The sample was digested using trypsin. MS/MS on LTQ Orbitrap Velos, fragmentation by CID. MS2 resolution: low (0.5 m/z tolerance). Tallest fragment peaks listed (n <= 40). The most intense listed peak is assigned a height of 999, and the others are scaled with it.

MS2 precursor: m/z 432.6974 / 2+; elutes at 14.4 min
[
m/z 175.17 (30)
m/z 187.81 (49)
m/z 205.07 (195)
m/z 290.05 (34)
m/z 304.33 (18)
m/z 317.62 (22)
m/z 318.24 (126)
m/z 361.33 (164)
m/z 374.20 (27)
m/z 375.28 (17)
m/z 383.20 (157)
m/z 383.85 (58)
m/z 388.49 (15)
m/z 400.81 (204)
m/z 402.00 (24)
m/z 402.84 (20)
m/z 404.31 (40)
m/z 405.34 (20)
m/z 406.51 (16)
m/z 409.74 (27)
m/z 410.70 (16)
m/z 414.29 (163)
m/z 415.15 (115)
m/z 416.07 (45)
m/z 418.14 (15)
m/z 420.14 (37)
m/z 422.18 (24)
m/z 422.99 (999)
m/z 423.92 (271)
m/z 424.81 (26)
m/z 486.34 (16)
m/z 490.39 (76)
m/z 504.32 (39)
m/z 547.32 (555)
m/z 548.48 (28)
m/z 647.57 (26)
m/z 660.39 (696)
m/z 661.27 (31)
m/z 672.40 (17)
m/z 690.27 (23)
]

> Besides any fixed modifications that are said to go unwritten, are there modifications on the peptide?
Affirmative: oxidation on M2.

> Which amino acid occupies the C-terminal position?
Arginine (R)

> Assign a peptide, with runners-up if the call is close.
GM(ox)LGEGER, firm, 99%

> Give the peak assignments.
175.17 = y1, 205.07 = b2, 318.24 = b3, 361.33 = y3, 404.31 = y7^2, 490.39 = y4, 504.32 = b5, 547.32 = y5, 548.48 = y5 13C, 660.39 = y6, 661.27 = y6 13C, 690.27 = b7

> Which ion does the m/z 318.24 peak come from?
The peak at m/z 318.24 is the ion b3, which here means the first 3 residues (GML), charge 1+.

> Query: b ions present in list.
b2, b3, b5 and b7.

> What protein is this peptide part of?
40S ribosomal protein S10-A like (BN1708_002106, A0A0G4KHN4), residues 103 to 110 (other genes whose proteins hold it: 1).

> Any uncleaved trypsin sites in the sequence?
Missed sites: 0.